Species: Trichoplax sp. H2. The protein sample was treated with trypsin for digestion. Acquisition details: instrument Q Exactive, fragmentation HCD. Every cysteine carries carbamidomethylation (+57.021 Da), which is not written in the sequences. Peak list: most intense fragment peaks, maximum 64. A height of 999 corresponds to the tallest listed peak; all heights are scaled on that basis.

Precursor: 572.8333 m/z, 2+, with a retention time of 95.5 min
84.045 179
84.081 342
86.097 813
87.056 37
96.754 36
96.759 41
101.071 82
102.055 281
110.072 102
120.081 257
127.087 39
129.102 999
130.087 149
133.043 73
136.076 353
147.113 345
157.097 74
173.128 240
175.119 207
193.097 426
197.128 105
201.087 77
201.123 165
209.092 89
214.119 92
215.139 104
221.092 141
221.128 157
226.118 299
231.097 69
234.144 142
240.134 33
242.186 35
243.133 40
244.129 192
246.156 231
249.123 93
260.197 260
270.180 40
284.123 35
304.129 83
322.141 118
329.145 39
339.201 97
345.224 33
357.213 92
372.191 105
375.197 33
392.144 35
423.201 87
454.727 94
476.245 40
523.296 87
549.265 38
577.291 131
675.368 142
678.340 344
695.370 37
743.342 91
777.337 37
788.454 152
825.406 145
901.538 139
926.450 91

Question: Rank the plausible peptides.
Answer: DKLIENVVSK
Assignment confidence: 99%

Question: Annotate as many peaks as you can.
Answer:
147.113	y1+
234.144	y2+
675.368	y6+
788.454	y7+
901.538	y8+
244.129	b2+
357.213	b3+
129.102	y1-H2O+
130.087	y1-NH3+
226.118	b2-H2O+
339.201	b3-H2O+
695.370	b6-H2O+
84.045	E-H2O immonium
84.081	K-NH3 immonium
86.097	L/I immonium
87.056	N immonium
102.055	E immonium
Likely also present: GYTFTTTAER (2+), giving y1+ 175.119, b2+ 221.092, b3+ 322.141, y3+ 375.197, y4+ 476.245, y5+ 577.291, y6+ 678.340, y7+ 825.406